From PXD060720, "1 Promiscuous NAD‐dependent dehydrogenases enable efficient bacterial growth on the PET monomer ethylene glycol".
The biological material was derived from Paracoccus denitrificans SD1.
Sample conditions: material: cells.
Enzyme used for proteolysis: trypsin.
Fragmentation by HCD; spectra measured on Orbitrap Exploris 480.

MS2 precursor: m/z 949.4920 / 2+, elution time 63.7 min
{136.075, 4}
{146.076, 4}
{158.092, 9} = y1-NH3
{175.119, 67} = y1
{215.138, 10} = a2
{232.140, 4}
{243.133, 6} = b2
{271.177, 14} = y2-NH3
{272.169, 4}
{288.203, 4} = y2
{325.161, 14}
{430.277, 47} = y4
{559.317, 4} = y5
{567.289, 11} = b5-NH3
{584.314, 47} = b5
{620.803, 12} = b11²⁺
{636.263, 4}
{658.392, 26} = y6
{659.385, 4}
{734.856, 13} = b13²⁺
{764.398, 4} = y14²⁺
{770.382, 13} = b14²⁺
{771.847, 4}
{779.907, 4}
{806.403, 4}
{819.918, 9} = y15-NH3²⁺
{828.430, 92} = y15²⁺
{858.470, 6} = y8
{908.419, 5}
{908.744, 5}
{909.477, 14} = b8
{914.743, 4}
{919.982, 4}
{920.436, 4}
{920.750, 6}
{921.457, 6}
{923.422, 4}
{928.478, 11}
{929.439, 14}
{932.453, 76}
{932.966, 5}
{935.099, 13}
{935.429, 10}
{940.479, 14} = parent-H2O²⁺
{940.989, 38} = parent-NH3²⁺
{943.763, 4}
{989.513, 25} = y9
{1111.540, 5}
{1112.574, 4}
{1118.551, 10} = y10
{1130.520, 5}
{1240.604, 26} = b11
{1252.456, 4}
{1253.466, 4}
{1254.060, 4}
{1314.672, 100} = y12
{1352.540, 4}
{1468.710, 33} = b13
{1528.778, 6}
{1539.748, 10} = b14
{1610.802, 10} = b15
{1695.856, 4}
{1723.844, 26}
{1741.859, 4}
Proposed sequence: LEQGRPVEMAEVEAALR
Confidence in the match: high, 99%
Calculated monoisotopic mass: 1896.9727 Da | Error: -1.7 ppm | Share of listed intensity explained: 70% | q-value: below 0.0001 | Precursor neutral mass: 1896.969 Da | Order not fixed by the main ion series: L1-E2, G4-R5, P6-V7, A10-E11